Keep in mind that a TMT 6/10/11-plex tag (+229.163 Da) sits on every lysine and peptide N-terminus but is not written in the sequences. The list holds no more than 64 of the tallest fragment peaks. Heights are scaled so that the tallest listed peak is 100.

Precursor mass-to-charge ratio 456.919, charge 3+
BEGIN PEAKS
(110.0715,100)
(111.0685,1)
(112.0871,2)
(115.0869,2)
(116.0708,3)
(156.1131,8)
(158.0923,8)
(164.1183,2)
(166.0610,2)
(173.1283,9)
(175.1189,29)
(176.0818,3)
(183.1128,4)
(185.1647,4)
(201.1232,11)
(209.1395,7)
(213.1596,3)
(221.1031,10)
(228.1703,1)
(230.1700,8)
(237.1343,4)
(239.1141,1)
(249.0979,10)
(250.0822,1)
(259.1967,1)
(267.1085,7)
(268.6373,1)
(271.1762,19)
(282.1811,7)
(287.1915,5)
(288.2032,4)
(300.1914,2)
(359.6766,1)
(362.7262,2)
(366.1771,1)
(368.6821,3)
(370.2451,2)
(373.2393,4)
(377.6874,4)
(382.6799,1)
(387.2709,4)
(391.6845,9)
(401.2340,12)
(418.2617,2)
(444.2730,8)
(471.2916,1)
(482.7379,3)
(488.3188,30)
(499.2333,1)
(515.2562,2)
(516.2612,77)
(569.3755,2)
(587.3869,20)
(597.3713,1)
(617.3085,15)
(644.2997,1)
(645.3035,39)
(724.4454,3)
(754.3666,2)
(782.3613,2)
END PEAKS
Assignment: GNDEHVTVIR (very strong, 99%)
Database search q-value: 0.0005
Peaks accounted for:
BEGIN PEAKS
(110.0715,100) <imm H>
(111.0685,1) <?>
(112.0871,2) <imm R-NH3>
(115.0869,2) <?>
(116.0708,3) <?>
(156.1131,8) <?>
(158.0923,8) <y1-NH3>
(164.1183,2) <?>
(166.0610,2) <?>
(173.1283,9) <int. VT-CO>
(175.1189,29) <y1>
(176.0818,3) <?>
(183.1128,4) <int. VT-H2O>
(185.1647,4) <int. VI-CO>
(201.1232,11) <int. VT>
(209.1395,7) <int. HV-CO>
(213.1596,3) <int. VI>
(221.1031,10) <?>
(228.1703,1) <?>
(230.1700,8) <intact tag>
(237.1343,4) <int. HV>
(239.1141,1) <int. EH-CO>
(249.0979,10) <int. EH-H2O>
(250.0822,1) <?>
(259.1967,1) <a1>
(267.1085,7) <int. EH>
(268.6373,1) <?>
(271.1762,19) <y2-NH3>
(282.1811,7) <int. VTV-H2O>
(287.1915,5) <b1>
(288.2032,4) <y2>
(300.1914,2) <int. VTV>
(359.6766,1) <?>
(362.7262,2) <y6²⁺>
(366.1771,1) <int. EHV>
(368.6821,3) <?>
(370.2451,2) <y3-NH3>
(373.2393,4) <a2>
(377.6874,4) <?>
(382.6799,1) <b5-H2O²⁺>
(387.2709,4) <y3>
(391.6845,9) <b5²⁺>
(401.2340,12) <b2>
(418.2617,2) <?>
(444.2730,8) <?>
(471.2916,1) <y4-NH3>
(482.7379,3) <b7-H2O²⁺>
(488.3188,30) <y4>
(499.2333,1) <b3-NH3>
(515.2562,2) <?>
(516.2612,77) <b3>
(569.3755,2) <y5-H2O>
(587.3869,20) <y5>
(597.3713,1) <?>
(617.3085,15) <a4>
(644.2997,1) <?>
(645.3035,39) <b4>
(724.4454,3) <y6>
(754.3666,2) <a5>
(782.3613,2) <b5>
END PEAKS

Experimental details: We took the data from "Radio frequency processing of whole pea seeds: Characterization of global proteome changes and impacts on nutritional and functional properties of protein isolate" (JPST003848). The sample was obtained from Lathyrus oleraceus subsp. oleraceus. The digestion used trypsin. Instrument used: Q Exactive. Fragmentation used: HCD.